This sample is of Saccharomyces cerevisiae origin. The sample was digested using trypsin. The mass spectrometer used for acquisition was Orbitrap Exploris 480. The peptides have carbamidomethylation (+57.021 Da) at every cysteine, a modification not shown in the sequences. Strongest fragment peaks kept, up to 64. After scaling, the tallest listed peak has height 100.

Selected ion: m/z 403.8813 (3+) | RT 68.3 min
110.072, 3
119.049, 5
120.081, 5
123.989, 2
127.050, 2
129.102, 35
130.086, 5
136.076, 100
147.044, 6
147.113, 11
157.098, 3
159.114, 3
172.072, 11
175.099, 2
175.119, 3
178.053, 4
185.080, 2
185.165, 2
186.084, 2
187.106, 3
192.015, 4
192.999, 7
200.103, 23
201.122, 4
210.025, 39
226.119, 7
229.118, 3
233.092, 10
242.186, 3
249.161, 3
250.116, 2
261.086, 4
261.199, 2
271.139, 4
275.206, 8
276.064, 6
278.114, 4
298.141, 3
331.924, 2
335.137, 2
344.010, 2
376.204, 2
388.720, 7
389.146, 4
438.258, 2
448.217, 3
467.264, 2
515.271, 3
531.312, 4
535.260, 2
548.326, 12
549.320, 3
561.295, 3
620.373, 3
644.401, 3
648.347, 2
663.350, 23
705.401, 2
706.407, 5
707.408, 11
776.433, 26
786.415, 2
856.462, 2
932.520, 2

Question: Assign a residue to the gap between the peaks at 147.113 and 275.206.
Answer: The step is 128.093; lysine (K) has residue mass 128.095 and matches it.

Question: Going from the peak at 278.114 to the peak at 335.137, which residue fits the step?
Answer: Gap: 57.023 | Match: glycine (G) | Residue mass: 57.021

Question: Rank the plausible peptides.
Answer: YNGVIDCLKK
ID confidence: 0.99
Close rivals: none close

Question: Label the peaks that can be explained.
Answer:
mz,ion
129.102,y1-H2O
130.086,y1-NH3
136.076,immonium Y
147.113,y1
157.098,internal GV
172.072,internal NG
201.122,internal ID-CO
229.118,internal ID
242.186,internal LK
250.116,a2
261.086,b2-NH3
271.139,internal NGV
275.206,y2
276.064,internal DC
278.114,b2
335.137,b3
388.720,y6++
438.258,y7++
515.271,y9-NH3++
548.326,y4
663.350,y5
776.433,y6
932.520,y8